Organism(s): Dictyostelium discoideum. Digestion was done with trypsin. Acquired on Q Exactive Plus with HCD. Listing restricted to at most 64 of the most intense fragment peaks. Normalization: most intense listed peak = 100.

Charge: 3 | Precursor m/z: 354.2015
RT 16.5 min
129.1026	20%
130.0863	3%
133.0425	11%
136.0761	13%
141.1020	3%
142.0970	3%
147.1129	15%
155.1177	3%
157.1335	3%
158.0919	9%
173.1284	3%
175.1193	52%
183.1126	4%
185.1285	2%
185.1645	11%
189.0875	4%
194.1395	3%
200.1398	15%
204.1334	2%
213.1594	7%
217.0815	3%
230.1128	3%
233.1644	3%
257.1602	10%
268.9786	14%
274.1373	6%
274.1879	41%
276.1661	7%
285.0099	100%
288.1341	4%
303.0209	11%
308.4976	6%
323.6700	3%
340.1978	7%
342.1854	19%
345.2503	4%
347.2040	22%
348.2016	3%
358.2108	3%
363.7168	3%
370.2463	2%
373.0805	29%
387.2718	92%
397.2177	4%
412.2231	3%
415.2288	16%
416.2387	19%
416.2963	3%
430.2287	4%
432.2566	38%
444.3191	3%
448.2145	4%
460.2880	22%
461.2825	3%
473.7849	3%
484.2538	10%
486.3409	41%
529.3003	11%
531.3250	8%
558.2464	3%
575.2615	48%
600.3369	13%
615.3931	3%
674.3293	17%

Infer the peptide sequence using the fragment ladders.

From precursor m/z 354.2015 and charge 3+, the neutral mass comes to 1059.583 Da.

y ions: C-terminus first, starting mass water plus a proton (19.018):
y1 175.1193: +156.1015 = R
y2 274.1879: +99.0686 = V
y3 387.2718: +113.0839 = L/I
y4 486.3409: +99.0691 = V
Last y ion to whole peptide (MH+): 574.25 = a gap that this step does not resolve

b series read N-terminus first; origin at a proton (1.007):
b? 257.1602: +256.1529 = tentatively K + Q, order unknown
b? 358.2108: +101.0506 = T
b? 415.2288: +57.0180 = G
b? 575.2615: +160.0327 = C(+57.02)
b? 674.3293: +99.0678 = V
Gap from the last b ion to MH+ - H2O: 368.25 = a gap that this step does not resolve

What the steps support is (256.1529 Da)TGC(cam)VLVR; they leave the rest open. Any L could be I.

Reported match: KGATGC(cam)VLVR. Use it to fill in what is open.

256.1529 = KGA (calculated 256.154)
The whole peptide comes to 1059.586 Da, against 1059.583 measured.

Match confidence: 98%
Peak assignments: 133.0425 -> imm. C(cam); 158.0919 -> y1-NH3; 175.1193 -> y1; 185.1645 -> internal VL-CO; 194.1395 -> y3++; 213.1594 -> internal VL; 230.1128 -> internal GAT; 257.1602 -> b3; 274.1879 -> y2; 288.1341 -> b6++; 340.1978 -> b4-H2O; 348.2016 -> p-H2O+++; 358.2108 -> b4; 370.2463 -> y3-NH3; 387.2718 -> y3; 397.2177 -> b5-H2O; 415.2288 -> b5; 486.3409 -> y4; 575.2615 -> b6; 674.3293 -> b7